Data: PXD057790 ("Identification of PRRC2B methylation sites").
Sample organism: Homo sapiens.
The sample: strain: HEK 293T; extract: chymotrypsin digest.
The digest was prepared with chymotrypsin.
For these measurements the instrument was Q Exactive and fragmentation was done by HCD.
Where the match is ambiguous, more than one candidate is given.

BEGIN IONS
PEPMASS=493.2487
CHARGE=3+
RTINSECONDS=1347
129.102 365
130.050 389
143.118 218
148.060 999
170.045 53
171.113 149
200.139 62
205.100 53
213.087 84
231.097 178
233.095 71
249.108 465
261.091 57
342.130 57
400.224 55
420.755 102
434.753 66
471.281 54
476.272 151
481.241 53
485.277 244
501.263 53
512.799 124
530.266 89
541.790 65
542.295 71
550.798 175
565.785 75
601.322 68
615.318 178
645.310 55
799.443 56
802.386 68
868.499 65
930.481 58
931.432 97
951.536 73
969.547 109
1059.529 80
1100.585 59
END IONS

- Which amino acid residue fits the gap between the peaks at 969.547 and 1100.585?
  The distance between the peaks is 131.038, which fits the residue mass of methionine (M), 131.040.

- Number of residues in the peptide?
  Peptide length = 13 residues.

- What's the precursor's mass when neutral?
  1476.724 Da, obtained as 3 × (m/z − 1.00728).

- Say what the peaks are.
  130.050 y1-H2O, 143.118 a2, 148.060 y1, 171.113 b2, 200.139 internal-AK, 205.100 internal-TM-CO, 231.097 y2-H2O, 233.095 internal-TM, 249.108 y2, 261.091 internal-ME, 434.753 b8 2+, 476.272 b9-H2O 2+, 485.277 b9 2+, 541.790 b10-H2O 2+, 542.295 b10-H2O 2+ M+1, 550.798 b10 2+, 615.318 b11 2+, 645.310 y11-H2O 2+, 868.499 b8, 951.536 b9-H2O, 969.547 b9, 1100.585 b10

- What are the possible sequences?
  {"VAKEARNVTMETE": "secure, 99%"}